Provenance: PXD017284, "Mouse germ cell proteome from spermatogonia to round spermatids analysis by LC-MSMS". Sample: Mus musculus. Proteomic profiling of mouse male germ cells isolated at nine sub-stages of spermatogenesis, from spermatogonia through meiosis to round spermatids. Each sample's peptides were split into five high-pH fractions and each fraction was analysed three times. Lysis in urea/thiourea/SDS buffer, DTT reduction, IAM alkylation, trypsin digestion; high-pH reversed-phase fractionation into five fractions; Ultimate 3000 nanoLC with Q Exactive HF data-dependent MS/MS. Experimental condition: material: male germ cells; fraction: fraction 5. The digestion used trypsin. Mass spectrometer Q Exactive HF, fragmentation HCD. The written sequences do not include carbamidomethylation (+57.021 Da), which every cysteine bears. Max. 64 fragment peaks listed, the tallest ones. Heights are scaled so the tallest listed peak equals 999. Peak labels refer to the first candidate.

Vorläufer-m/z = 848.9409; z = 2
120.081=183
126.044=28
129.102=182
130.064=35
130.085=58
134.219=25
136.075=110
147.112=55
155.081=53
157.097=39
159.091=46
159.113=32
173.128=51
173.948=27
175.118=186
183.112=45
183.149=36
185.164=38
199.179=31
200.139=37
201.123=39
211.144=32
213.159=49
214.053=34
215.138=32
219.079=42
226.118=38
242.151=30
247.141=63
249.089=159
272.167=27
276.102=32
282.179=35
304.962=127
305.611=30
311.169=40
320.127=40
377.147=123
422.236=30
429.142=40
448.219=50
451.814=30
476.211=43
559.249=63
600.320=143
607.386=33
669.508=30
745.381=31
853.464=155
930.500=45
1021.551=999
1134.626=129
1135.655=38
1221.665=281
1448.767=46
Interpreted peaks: 175.118 (y1) | 600.320 (y5) | 853.464 (y8) | 1021.551 (y10) | 1134.626 (y11) | 1221.665 (y12) | 249.089 (b2) | 320.127 (b3) | 377.147 (b4) | 476.211 (b5) | 448.219 (a5) | 129.102 (internal GV-28) | 155.081 (internal PG) | 157.097 (internal GV) | 173.128 (internal SL-28) | 183.112 (internal SL-18) | 183.149 (internal LP-28) | 201.123 (internal SL) | 211.144 (internal LP) | 219.079 (internal M[+15.9949]A) | 226.118 (internal APG) | 276.102 (internal M[+15.9949]AG) | 282.179 (internal LPA) | 422.236 (internal PAPGV) | 159.091 (immonium W)
Possible identities:
  TM[+15.9949]AGVSLPAPGVPAWAR	99%
Mods: oxidation on M2
Formula: C76H121N21O21S
Theoretical neutral mass: 1695.8767 Da
Precursor error: -5.5 ppm
Bonds covered: 9 of 16
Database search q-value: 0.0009
Source protein: Male-enhanced antigen 1 (Mea1, Q64327)
Organism: Mus musculus
Order not shown by the fragments: T1-M2, P8-A9, P10-V12, P13-A16